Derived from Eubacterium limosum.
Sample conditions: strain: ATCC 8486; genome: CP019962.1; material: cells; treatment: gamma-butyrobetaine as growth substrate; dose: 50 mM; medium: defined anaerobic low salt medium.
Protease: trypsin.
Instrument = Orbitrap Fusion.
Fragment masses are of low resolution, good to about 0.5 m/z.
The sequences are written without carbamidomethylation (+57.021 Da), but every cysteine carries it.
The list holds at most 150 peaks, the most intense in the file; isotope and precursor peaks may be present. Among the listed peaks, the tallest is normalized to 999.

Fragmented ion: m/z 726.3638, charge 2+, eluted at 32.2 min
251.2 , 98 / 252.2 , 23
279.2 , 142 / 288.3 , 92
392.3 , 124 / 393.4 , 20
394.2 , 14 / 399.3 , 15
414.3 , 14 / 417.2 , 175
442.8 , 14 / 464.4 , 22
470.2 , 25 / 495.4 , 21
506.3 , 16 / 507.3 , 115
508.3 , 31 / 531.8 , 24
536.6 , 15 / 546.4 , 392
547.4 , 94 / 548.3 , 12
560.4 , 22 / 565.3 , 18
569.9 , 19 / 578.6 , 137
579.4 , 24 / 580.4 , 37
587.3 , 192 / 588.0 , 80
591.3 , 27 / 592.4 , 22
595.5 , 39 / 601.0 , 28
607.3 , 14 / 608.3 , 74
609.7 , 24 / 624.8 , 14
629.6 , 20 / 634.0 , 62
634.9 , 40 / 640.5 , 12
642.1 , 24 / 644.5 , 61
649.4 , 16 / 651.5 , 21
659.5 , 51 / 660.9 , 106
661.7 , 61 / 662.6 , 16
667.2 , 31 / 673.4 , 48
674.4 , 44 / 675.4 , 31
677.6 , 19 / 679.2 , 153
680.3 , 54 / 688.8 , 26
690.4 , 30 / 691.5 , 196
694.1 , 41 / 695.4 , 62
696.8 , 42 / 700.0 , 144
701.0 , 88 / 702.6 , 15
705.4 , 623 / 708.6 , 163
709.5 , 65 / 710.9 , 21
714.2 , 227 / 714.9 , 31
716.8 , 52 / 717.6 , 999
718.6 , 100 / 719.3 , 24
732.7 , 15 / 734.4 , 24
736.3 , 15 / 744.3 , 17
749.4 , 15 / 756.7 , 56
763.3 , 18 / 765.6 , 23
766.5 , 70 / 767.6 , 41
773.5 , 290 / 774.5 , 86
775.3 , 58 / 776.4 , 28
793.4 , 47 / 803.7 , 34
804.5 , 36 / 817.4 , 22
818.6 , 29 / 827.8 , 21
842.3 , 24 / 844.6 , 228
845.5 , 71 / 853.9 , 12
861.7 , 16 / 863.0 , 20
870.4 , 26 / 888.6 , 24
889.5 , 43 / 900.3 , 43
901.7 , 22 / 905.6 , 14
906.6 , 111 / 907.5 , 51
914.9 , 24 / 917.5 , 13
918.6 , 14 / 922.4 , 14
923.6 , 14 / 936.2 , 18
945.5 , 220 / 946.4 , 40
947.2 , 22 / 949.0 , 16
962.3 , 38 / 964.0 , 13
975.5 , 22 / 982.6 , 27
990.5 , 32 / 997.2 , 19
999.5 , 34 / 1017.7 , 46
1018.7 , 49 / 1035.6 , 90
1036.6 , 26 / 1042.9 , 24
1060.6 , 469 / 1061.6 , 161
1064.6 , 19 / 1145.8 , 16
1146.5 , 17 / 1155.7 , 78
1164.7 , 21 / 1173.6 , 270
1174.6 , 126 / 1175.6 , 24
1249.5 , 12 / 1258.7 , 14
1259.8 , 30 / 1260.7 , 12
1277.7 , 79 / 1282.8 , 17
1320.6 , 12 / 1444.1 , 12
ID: MFLDTANIEEIR [0.99]
PTMs: none
Elemental formula: C63H102N16O21S
Theoretical neutral mass: 1450.7126 Da
Precursor mass error: +0.3 ppm
Matched intensity: 55%
Backbone bonds with an ion: 11 of 11
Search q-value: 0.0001
Precursor neutral mass: 1450.713 Da
Labelled peaks: 251.2 [a2], 279.2 [b2], 288.3 [y2], 392.3 [b3], 393.4 [b3 13C], 417.2 [y3], 507.3 [b4], 508.3 [b4 13C], 546.4 [y4], 547.4 [y4 13C], 580.4 [a5], 587.3 [y10++], 608.3 [b5], 659.5 [y5], 660.9 [y11++], 679.2 [b6], 680.3 [b6 13C], 717.6 [precursor-H2O++], 773.5 [y6], 774.5 [y6 13C], 793.4 [b7], 844.6 [y7], 845.5 [y7 13C], 888.6 [b8-H2O], 889.5 [b8-NH3], 906.6 [b8], 907.5 [b8 13C], 945.5 [y8], 946.4 [y8 13C], 1035.6 [b9], 1036.6 [b9 13C], 1060.6 [y9], 1061.6 [y9 13C], 1155.7 [y10-H2O], 1164.7 [b10], 1173.6 [y10], 1174.6 [y10 13C], 1277.7 [b11]